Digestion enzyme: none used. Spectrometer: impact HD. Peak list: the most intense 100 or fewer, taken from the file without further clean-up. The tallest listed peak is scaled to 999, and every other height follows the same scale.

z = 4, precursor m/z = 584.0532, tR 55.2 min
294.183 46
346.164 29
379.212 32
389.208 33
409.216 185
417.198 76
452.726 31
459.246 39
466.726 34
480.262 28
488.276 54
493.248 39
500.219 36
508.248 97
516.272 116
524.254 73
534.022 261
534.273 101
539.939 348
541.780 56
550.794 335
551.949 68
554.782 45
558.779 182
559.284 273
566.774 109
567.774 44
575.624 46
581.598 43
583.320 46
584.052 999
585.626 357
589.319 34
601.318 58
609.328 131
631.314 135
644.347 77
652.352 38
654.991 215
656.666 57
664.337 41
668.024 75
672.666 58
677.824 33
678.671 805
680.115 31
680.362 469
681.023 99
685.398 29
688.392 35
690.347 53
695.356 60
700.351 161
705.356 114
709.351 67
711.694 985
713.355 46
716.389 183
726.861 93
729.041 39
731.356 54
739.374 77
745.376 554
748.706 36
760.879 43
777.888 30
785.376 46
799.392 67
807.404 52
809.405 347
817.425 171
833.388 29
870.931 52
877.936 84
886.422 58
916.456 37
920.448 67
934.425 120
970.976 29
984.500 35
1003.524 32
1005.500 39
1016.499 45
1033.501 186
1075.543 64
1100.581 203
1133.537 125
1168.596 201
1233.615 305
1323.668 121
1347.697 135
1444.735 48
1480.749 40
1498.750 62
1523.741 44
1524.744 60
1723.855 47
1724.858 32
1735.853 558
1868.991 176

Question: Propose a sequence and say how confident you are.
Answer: VTVAAHHPGDFTPSVHASLDKF (prob. 0.99)

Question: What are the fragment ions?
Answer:
y2 294.183
y5 609.328
y6 680.362
y7 817.425
y9 1003.524
y10 1100.581
y10^2 550.794
y11^2 601.318
y14^2 760.879
y15^2 809.405
y15^3 539.939
y16^2 877.936
y17^3 631.314
y18^3 654.991
y19^3 678.671
y20^3 711.694
y20^4 534.022
y21^3 745.376
y21^4 559.284
b7 716.389
b10^2 493.248
b12 1233.615
b14^2 709.351
b16^3 551.949
b17^3 575.624
b14-18^2 700.351
b15-18 1498.750
b21-18^2 1075.543
a7 688.392
p^4 584.052
int AHH 346.164
int VAAH 379.212
y20^4 isotope 534.273